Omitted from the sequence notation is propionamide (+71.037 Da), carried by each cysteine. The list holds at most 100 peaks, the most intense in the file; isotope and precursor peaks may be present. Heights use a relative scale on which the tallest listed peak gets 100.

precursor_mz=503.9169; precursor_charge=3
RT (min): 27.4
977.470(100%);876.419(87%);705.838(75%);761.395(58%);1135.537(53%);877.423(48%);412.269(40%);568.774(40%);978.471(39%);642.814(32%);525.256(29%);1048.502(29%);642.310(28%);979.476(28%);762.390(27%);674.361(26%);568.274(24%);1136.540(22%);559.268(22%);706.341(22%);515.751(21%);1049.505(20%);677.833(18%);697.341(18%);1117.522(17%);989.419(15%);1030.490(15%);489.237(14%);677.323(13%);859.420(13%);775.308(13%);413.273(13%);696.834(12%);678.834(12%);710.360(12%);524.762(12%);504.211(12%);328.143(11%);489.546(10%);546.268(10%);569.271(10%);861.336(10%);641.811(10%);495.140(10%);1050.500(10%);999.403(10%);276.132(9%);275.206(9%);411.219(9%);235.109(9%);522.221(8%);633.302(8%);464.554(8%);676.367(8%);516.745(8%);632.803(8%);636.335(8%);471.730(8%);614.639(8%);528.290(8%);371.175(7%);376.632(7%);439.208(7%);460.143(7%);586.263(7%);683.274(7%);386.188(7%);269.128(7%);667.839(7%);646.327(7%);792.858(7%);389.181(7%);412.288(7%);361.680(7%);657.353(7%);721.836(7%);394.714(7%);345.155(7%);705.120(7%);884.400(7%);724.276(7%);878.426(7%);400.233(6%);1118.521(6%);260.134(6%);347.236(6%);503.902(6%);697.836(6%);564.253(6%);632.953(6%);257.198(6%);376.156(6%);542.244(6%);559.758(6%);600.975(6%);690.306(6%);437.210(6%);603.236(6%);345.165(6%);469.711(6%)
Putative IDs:
1. VGAFSATDSFDHKK (99%)
Formula: C67H100N18O22
Calculated monoisotopic mass: 1508.7260 Da
Explained intensity: 59%
Bond coverage: 11 of 13
From protein: Parvalbumin alpha (PVALB, P20472)
Protein positions: 16-29
Observed mass: 1508.729 Da
Termini: one end was not made by the enzyme
Residues whose order the peaks leave open: F10-D11
What each peak is: 235.109 FS internal, 257.198 y2-H2O, 275.206 y2, 412.269 y3, 413.273 y3 iso1, 489.237 y8++, 515.751 y9-H2O++, 524.762 y9++, 559.268 y10-H2O++, 559.758 y10-NH3++, 568.274 y10++, 632.803 y11-H2O++, 633.302 y11-NH3++, 641.811 y11++, 674.361 y5, 677.323 y12++, 696.834 y13-H2O++, 697.341 y13-H2O++ iso1, 705.838 y13++, 706.341 y13++ iso1, 761.395 y6, 876.419 y7, 877.423 y7 iso1, 878.426 y7 iso2, 977.470 y8, 978.471 y8 iso1, 979.476 y8 iso2, 1030.490 y9-H2O, 1048.502 y9, 1049.505 y9 iso1, 1050.500 y9 iso2, 1117.522 y10-H2O, 1118.521 y10-H2O iso1, 1135.537 y10, 1136.540 y10 iso1

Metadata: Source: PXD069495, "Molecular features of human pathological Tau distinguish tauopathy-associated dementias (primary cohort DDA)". The sample material stems from Homo sapiens. Sample conditions: material: cerebral cortex; clinical group: Alzheimer disease; extract: sarkosyl-insoluble fraction. Protein digestion was performed with trypsin. The experiment used timsTOF Pro as its mass spectrometer.